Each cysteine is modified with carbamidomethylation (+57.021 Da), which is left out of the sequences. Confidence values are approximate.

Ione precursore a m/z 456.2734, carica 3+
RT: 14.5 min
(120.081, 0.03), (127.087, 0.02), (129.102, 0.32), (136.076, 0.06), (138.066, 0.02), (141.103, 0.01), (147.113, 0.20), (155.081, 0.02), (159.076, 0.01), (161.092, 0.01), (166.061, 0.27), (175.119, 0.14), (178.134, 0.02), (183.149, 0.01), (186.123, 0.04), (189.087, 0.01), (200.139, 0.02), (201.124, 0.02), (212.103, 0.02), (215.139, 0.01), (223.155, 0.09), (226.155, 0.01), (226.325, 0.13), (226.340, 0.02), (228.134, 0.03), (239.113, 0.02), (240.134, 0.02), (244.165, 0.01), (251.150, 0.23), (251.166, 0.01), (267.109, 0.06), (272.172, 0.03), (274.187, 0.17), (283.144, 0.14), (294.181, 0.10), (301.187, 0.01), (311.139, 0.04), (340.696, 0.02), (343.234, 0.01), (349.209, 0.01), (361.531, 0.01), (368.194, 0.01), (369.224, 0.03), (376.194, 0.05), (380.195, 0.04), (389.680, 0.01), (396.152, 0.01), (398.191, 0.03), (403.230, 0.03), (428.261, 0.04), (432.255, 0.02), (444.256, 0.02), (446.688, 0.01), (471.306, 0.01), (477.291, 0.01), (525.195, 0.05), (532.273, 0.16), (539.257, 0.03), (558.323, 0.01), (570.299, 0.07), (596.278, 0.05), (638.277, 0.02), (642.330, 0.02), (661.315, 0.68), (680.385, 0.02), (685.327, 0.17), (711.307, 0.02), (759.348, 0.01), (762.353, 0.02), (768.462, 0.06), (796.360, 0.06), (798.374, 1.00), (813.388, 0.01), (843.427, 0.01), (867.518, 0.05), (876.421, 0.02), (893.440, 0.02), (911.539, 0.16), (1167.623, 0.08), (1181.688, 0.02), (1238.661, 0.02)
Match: GKDIGKPIEKGPK
ID confidence: 90%
Alternative assignments: nothing close
Modifications: none; Error: +0.3 ppm; Explained intensity: 12%; Bond coverage: 7 of 12; Protein's organism: Rattus norvegicus; Residues the ladder does not order: G1-K2, D3-I4, G5-K6, P7-I8, E9-K10
What each peak is: y1 = 147.113, y2 = 244.165, y3 = 301.187, y5 = 558.323, y7 = 768.462, y9++ = 477.291, y11 = 1181.688, b2 = 186.123, y1-H2O = 129.102, y2-H2O = 226.155
Probably co-isolated: IHEEEVR, 2+, precursor 456.23. Ions: y1 = 175.119, b2 = 251.150, y2 = 274.187, b3 = 380.195, y3 = 403.230, y4 = 532.273, b5 = 638.277, y5 = 661.315, y6 = 798.374

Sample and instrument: The sample derives from Rattus norvegicus. Sample conditions: strain: Brown Norway; material: visual cortex. The protease here was trypsin. The mass spectrometer used for acquisition was Orbitrap Exploris 480.